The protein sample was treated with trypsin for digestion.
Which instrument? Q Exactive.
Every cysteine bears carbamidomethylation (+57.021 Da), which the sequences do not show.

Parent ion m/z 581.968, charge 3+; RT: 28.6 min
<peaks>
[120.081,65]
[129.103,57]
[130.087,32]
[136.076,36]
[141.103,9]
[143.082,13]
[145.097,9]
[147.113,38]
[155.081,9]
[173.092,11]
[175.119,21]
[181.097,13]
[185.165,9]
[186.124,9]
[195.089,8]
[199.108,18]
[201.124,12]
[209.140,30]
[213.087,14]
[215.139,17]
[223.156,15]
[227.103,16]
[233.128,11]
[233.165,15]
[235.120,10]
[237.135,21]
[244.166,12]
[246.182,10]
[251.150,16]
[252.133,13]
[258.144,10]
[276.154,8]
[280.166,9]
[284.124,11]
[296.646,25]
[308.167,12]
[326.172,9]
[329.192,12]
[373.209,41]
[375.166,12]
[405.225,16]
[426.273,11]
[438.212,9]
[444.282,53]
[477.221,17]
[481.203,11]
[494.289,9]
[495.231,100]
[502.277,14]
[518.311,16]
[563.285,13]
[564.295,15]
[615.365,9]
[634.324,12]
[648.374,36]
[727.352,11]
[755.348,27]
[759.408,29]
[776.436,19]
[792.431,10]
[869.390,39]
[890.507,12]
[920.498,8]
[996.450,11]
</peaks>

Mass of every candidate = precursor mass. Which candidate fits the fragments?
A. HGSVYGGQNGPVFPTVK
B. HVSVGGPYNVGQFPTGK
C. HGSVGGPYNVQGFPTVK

C, namely HGSVGGPYNVQGFPTVK. Compare the matched b and y ions: 4 for A, 3 for B and 11 for C.

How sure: very high
Assignments: 495.231 -> b6, 120.081 -> immonium F, 129.103 -> y1-H2O, 444.282 -> y4, 869.390 -> b9, 147.113 -> y1, 648.374 -> y6, 136.076 -> immonium Y, 130.087 -> y1-NH3, 759.408 -> y7-NH3, 755.348 -> b8, 296.646 -> b7++, 776.436 -> y7, 199.108 -> int PT, 477.221 -> b6-H2O, 181.097 -> int PT-H2O, 201.124 -> int TV, 375.166 -> int PYN, 727.352 -> a8, 426.273 -> y4-H2O, 246.182 -> y2, 155.081 -> int GP, 438.212 -> b5, 195.089 -> b2